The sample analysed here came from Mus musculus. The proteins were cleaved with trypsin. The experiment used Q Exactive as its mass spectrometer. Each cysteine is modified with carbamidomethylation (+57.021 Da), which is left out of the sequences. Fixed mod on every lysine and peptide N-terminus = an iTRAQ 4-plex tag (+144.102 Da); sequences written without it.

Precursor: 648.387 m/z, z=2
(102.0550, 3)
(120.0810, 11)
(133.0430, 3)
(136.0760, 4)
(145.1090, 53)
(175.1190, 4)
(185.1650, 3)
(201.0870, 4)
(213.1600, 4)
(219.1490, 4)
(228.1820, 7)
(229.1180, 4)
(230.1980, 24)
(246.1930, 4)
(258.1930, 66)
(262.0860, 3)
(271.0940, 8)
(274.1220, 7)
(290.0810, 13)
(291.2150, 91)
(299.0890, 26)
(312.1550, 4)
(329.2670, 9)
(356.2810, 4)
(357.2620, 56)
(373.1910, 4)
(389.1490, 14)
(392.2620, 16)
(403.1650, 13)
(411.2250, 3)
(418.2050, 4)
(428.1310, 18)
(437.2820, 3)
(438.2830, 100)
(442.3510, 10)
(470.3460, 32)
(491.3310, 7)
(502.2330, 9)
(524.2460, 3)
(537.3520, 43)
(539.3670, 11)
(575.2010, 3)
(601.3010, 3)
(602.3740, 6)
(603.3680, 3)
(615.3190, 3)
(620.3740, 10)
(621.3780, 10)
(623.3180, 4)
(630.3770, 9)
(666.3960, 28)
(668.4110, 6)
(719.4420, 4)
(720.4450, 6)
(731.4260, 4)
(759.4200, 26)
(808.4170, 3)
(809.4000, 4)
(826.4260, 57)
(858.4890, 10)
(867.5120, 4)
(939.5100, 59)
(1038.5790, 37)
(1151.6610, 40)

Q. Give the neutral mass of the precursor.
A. The expression (m/z − 1.00728) × 2 evaluates to 1294.759 Da.

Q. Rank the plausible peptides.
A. LVLCEVFK
Chance of being right: 99%

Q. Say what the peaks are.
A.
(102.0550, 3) immonium E
(120.0810, 11) immonium F
(133.0430, 3) immonium C(cam)
(136.0760, 4) ?
(145.1090, 53) tag ion
(175.1190, 4) ?
(185.1650, 3) internal VL-28
(201.0870, 4) ?
(213.1600, 4) internal VL
(219.1490, 4) ?
(228.1820, 7) ?
(229.1180, 4) internal EV
(230.1980, 24) a1
(246.1930, 4) ?
(258.1930, 66) b1
(262.0860, 3) internal CE-28
(271.0940, 8) ?
(274.1220, 7) internal LC
(290.0810, 13) internal CE
(291.2150, 91) y1
(299.0890, 26) ?
(312.1550, 4) ?
(329.2670, 9) a2
(356.2810, 4) ?
(357.2620, 56) b2
(373.1910, 4) internal VLC
(389.1490, 14) internal CEV
(392.2620, 16) ?
(403.1650, 13) internal LCE
(411.2250, 3) ?
(418.2050, 4) ?
(428.1310, 18) ?
(437.2820, 3) ?
(438.2830, 100) y2
(442.3510, 10) a3
(470.3460, 32) b3
(491.3310, 7) ?
(502.2330, 9) internal VLCE
(524.2460, 3) ?
(537.3520, 43) y3
(539.3670, 11) ?
(575.2010, 3) ?
(601.3010, 3) ?
(602.3740, 6) ?
(603.3680, 3) ?
(615.3190, 3) ?
(620.3740, 10) ?
(621.3780, 10) ?
(623.3180, 4) ?
(630.3770, 9) b4
(666.3960, 28) y4
(668.4110, 6) ?
(719.4420, 4) ?
(720.4450, 6) ?
(731.4260, 4) a5
(759.4200, 26) b5
(808.4170, 3) y5-18
(809.4000, 4) y5-17
(826.4260, 57) y5
(858.4890, 10) b6
(867.5120, 4) ?
(939.5100, 59) y6
(1038.5790, 37) y7
(1151.6610, 40) ?